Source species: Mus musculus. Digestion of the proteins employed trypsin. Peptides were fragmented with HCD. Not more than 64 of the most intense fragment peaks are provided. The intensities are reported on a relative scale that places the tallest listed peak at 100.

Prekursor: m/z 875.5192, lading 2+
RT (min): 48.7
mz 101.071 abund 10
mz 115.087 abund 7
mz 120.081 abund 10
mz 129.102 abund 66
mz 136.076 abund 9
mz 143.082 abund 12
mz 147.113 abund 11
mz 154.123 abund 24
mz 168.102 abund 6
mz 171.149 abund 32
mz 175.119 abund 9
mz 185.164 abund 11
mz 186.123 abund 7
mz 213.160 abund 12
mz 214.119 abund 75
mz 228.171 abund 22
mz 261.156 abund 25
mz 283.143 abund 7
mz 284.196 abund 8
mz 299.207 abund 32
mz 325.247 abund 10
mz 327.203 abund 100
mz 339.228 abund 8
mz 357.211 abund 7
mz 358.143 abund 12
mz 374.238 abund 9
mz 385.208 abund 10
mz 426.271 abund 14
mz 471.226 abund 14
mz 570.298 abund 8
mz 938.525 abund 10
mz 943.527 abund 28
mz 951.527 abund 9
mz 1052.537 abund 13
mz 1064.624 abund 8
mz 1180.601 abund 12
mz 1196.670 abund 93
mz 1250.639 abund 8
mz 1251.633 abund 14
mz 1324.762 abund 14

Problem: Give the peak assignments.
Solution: 115.087 = a1 | 129.102 = y1-H2O | 143.082 = b1 | 147.113 = y1 | 185.164 = int. IV-CO | 186.123 = a2 | 213.160 = int. IV | 214.119 = b2 | 228.171 = int. VK | 261.156 = y2 | 284.196 = int. AIV | 299.207 = a3 | 327.203 = b3 | 357.211 = y3-NH3 | 358.143 = int. PME | 374.238 = y3 | 426.271 = b4 | 471.226 = int. PMEI | 570.298 = int. PMEIV | 943.527 = y8 | 1196.670 = y11 | 1324.762 = y12

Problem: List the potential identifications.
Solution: (+43.01)-VAIVKPGVPMEIVLNK (confidence 0.90)

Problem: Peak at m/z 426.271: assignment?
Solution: It is b4 at m/z 426.271: the first 4 residues (VAIV), charge 1+.

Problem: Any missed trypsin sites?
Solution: Zero missed sites.